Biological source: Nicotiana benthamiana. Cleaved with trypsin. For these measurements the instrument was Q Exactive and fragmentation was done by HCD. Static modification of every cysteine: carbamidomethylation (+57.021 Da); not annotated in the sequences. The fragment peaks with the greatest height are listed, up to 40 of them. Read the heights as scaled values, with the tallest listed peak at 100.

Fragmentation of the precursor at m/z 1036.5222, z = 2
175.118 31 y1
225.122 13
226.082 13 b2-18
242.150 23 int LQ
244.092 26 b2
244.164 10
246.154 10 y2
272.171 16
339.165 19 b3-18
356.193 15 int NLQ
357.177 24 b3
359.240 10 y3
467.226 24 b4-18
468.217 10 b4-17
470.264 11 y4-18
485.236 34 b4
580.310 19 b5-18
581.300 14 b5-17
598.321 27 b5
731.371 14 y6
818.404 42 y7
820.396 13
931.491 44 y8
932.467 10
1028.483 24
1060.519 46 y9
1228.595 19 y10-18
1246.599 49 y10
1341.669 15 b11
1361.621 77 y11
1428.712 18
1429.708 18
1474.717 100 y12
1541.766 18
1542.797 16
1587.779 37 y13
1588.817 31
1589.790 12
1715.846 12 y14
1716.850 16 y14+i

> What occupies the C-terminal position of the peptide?
Arginine (R)

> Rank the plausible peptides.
{"ENLQILDWELSNEEIAR": "very strong, 99%"}

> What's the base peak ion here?
You are looking at y12 at m/z 1474.717, which corresponds to the last 12 residues (LDWELSNEEIAR), charge 1+.

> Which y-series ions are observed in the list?
y1, y2, y3, y6, y7, y8, y9, y10, y11, y12, y13 and y14.